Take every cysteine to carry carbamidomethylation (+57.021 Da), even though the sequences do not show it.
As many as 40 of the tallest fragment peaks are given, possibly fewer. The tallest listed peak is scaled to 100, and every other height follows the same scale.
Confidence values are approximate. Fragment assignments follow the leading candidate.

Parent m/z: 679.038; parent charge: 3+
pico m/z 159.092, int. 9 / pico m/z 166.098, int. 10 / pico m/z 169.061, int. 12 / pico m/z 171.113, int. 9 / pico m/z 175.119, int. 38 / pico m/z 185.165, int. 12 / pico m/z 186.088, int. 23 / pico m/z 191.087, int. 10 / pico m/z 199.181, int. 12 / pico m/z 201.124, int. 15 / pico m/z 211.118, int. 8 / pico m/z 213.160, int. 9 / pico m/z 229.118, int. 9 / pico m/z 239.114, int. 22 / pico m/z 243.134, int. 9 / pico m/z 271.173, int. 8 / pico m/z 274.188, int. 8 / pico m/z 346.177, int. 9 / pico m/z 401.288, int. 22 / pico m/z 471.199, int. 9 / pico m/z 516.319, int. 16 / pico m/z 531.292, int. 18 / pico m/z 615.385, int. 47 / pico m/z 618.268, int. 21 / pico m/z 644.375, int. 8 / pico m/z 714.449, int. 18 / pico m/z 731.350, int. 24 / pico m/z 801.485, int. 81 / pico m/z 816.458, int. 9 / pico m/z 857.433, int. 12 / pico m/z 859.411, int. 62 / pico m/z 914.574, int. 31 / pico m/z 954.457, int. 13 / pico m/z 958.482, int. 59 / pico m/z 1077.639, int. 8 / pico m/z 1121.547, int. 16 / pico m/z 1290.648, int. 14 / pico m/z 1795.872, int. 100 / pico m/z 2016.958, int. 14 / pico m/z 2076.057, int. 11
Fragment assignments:
801.485 → y7
859.411 → b7
958.482 → b8
615.385 → y5
175.119 → y1
914.574 → y8
731.350 → b6
401.288 → y3
618.268 → b5
714.449 → y6
516.319 → y4
1121.547 → b9
201.124 → int(LS)
471.199 → b4
229.118 → int(DL)
271.173 → y2-NH3
1077.639 → y9
644.375 → y11-NH3²⁺
Possible peptides:
- DFAHFIQVYLSVVDLIR (prob. 99%)
Mods: none; Elemental formula: C97H147N23O25; Matched intensity: 58%; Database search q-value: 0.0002

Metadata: The biological source of the sample is Streptomyces rimosus subsp. rimosus. The sample: material: cells. Digest: trypsin. Instrument | Q Exactive HF. The software merged each recognised isotope cluster into one peak at charge 1.